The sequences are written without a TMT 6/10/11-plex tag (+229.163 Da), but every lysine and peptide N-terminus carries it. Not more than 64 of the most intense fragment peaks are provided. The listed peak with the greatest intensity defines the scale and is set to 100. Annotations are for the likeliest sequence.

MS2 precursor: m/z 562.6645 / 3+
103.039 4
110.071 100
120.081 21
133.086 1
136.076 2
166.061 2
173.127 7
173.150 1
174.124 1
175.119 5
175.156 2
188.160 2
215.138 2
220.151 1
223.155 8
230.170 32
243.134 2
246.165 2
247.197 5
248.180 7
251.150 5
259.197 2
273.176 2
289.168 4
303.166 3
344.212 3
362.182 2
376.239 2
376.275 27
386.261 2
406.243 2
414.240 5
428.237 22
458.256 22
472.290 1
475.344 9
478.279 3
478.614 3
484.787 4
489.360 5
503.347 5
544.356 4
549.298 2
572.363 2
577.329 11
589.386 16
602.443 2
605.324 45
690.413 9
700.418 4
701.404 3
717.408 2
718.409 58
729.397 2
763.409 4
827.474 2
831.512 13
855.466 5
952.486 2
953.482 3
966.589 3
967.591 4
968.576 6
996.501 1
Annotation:
- 376.275: y1 +K
- 475.344: y2 +V
- 589.386: y3 +N
- 831.512: y5 +IE
- 968.576: y6 +H
- 344.212: b1 +N
- 458.256: b2 +N
- 605.324: b3 +F
- 718.409: b4 +I
- 855.466: b5 +H
- 428.237: b5²⁺
- 549.298: b7²⁺ +IE
- 572.363: y3-NH3
- 700.418: y4-H2O
- 701.404: y4-NH3
- 577.329: a3
- 690.413: a4
- 827.474: a5
- 215.138: internal IE-CO
- 223.155: internal IH-CO
- 243.134: internal IE
- 251.150: internal IH
- 110.071: H immonium
- 120.081: F immonium
- 230.170: tag ion
Matches:
1. NNFIHIENVK [99%]
Molecular formula: C71[13C]8H126N18[15N]2O20
Calculated mass: 1684.9666 Da
Intensity explained: 79%
Backbone bonds with an ion: 8 of 9
Protein: Regulator of chromosome condensation-PP1-interacting protein (PF3D7_0919900, Q8I2V4)
Measured neutral mass: 1684.972 Da
Stretches of unproven order: I6-E7

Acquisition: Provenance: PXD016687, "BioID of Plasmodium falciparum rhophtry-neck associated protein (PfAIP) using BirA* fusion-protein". The material is from Plasmodium falciparum. Experimental condition: material: schizont-infected erythrocytes; genotype: PfAIP-2xFKBP-GFP with mCherry-FRB-BirA* ligase; extract: streptavidin enrichment of biotinylated proteins; method: TMT labelling, nanoLC-MS/MS Q Exactive Plus, positive DDA; mixed samples: rapalog-treated and untreated. Digestion of the proteins employed trypsin.